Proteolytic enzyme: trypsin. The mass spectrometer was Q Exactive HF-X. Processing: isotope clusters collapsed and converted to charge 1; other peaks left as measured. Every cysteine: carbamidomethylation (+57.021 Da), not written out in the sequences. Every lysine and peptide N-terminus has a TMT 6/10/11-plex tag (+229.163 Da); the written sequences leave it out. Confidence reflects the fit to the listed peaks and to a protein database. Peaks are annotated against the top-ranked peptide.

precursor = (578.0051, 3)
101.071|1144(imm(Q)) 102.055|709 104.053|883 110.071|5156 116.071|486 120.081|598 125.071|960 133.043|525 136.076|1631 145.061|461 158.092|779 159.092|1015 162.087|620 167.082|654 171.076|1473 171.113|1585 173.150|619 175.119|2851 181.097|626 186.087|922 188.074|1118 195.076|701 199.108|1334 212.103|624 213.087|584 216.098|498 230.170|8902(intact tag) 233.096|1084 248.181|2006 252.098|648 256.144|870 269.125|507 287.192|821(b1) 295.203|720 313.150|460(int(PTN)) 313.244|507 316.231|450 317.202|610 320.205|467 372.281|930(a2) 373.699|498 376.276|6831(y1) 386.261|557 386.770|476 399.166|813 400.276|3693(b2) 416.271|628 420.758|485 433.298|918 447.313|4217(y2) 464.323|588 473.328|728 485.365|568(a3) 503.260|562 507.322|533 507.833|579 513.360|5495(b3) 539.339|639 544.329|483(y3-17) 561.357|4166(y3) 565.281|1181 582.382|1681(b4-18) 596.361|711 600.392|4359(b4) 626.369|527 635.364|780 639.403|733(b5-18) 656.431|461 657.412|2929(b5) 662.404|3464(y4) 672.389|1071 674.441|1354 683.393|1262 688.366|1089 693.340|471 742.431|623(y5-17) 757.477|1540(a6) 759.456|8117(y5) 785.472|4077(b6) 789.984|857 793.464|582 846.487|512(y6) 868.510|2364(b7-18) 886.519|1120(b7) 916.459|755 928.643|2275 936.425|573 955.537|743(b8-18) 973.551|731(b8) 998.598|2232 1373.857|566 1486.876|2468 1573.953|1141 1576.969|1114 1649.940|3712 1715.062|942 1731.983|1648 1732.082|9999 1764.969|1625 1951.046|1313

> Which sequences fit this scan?
* GLLSGQTSPTNAK, 99%

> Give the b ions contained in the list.
b1, b2, b3, b4, b5, b6, b7 and b8.